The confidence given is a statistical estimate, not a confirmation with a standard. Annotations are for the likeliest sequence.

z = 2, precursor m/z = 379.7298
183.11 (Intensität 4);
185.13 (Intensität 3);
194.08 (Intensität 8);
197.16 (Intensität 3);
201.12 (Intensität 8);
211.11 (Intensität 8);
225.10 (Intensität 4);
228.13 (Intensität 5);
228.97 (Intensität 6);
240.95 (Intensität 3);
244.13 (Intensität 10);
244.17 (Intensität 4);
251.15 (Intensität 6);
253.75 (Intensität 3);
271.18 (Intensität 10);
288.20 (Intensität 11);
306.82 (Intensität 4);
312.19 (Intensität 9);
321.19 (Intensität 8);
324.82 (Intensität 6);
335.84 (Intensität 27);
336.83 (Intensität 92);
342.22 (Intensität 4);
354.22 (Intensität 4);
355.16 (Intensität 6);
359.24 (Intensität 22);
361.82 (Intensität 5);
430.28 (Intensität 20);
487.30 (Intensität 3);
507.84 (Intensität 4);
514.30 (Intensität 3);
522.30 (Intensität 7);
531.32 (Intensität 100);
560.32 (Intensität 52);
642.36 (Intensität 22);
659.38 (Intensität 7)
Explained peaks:
m/z 185.13: AL internal
m/z 211.11: b2-NH3
m/z 228.13: b2
m/z 244.13: TAA internal
m/z 271.18: y2-NH3
m/z 288.20: y2
m/z 321.19: y6-H2O²⁺
m/z 342.22: y3-NH3
m/z 359.24: y3
m/z 430.28: y4
m/z 514.30: y5-NH3
m/z 531.32: y5
m/z 642.36: y6-NH3
m/z 659.38: y6
Rank 1: VQTAALR, firm
Elemental formula: C32H59N11O10; Theoretical neutral mass: 757.4446 Da; Intensity explained: 46%; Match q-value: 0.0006; Observed mass: 757.445 Da; Stretches of unproven order: L6-R7

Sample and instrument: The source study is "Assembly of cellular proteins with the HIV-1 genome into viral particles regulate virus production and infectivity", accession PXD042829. Sample origin: Homo sapiens. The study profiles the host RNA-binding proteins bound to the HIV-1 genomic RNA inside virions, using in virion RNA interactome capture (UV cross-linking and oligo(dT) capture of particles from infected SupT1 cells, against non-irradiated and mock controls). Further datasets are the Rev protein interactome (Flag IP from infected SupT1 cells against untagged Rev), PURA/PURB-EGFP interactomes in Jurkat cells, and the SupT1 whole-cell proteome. The sample: strain: SupT1; material: Flag immunoprecipitate from cell lysate. Proteins were cut into peptides with trypsin. Acquisition instrument: Q Exactive. Charge deconvolution was applied to those fragments whose charge was readable.